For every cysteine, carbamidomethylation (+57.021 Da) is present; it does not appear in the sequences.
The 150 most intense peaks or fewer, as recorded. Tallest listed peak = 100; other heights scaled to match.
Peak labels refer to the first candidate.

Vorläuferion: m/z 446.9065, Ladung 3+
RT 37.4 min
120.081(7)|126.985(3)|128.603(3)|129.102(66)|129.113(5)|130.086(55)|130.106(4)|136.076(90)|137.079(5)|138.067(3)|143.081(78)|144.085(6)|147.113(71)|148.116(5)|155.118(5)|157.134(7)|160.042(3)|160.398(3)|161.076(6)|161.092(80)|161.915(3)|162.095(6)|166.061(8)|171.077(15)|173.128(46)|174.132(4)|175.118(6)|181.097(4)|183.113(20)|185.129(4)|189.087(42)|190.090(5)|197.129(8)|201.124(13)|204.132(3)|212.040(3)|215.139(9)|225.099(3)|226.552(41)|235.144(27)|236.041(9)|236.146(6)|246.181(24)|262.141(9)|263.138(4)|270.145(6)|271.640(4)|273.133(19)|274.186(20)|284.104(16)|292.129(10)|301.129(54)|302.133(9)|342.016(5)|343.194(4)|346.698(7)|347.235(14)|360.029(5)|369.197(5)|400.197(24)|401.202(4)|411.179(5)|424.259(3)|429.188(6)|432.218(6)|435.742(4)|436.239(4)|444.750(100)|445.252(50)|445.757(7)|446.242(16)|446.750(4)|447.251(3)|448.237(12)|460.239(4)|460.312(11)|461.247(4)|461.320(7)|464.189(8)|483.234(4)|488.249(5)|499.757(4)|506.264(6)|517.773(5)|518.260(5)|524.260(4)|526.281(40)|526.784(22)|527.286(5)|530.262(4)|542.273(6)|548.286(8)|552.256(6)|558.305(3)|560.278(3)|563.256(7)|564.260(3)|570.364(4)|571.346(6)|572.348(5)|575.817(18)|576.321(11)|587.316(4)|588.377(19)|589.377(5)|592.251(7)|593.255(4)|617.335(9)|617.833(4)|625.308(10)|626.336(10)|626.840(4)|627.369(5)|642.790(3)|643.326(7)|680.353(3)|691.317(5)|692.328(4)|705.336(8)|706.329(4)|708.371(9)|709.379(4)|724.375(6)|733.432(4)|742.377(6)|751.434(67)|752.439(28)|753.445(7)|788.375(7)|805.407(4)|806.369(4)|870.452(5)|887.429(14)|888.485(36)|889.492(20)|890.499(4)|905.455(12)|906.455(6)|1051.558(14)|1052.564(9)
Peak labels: 147.113 -> y1 +K | 246.181 -> y2 +V | 460.312 -> y4 +LT | 588.377 -> y5 +Q | 751.434 -> y6 +Y | 888.485 -> y7 +H | 444.750 -> y7^2 | 1051.558 -> y8 +Y | 526.281 -> y8^2 | 575.817 -> y9^2 +V | 626.336 -> y10^2 +T | 189.087 -> b2 +ST | 129.102 -> y1-18 | 130.086 -> y1-17 | 570.364 -> y5-18 | 571.346 -> y5-17 | 435.742 -> y7-18^2 | 436.239 -> y7-17^2 | 517.773 -> y8-17^2 | 617.335 -> y10-18^2 | 171.077 -> b2-18 | 270.145 -> b3-18 | 161.092 -> a2 | 173.128 -> internal TV-28 | 183.113 -> internal TV-18 | 197.129 -> internal LT-18 | 201.124 -> internal TV | 215.139 -> internal LT | 235.144 -> internal VY-28 | 263.138 -> internal VY | 273.133 -> internal YH-28 | 292.129 -> internal YQ | 301.129 -> internal YH | 400.197 -> internal VYH | 429.188 -> internal HYQ | 464.189 -> internal YHY | 506.264 -> internal YQLT | 542.273 -> internal HYQL | 592.251 -> internal YHYQ | 136.076 -> Imm-Y | 130.106 -> y1-18 isotope | 137.079 -> Imm-Y isotope | 148.116 -> y1 isotope | 162.095 -> a2 isotope | 174.132 -> internal TV-28 isotope | 190.090 -> b2 isotope | 236.146 -> internal VY-28 isotope | 302.133 -> internal YH isotope | 401.202 -> internal VYH isotope | 445.252 -> y7^2 isotope | 445.757 -> y7^2 2nd isotope | 461.320 -> y4 isotope | 526.784 -> y8^2 isotope | 527.286 -> y8^2 2nd isotope | 576.321 -> y9^2 isotope | 589.377 -> y5 isotope | 593.255 -> internal YHYQ isotope | 617.833 -> y10-18^2 isotope | 626.840 -> y10^2 isotope | 752.439 -> y6 isotope | 753.445 -> y6 2nd isotope | 889.492 -> y7 isotope | 890.499 -> y7 2nd isotope | 1052.564 -> y8 isotope
Best hit: STVYHYQLTVK
Match confidence: secure, 99%
Molecular formula: C62H95N15O18; Theoretical neutral mass: 1337.6980 Da; Matched intensity: 70%; Bonds covered: 9 of 10; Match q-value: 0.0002; Organism: Fervidobacterium pennivorans; Observed mass: 1337.698 Da; Order not shown by the fragments: L8-T9

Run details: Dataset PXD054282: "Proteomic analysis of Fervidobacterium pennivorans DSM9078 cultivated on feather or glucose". The origin of the sample is Fervidobacterium pennivorans DSM 9078. Conditions of this sample: strain: DSM 9078; genome: CP003260. The sample was digested using trypsin. Measured on Orbitrap Exploris 480.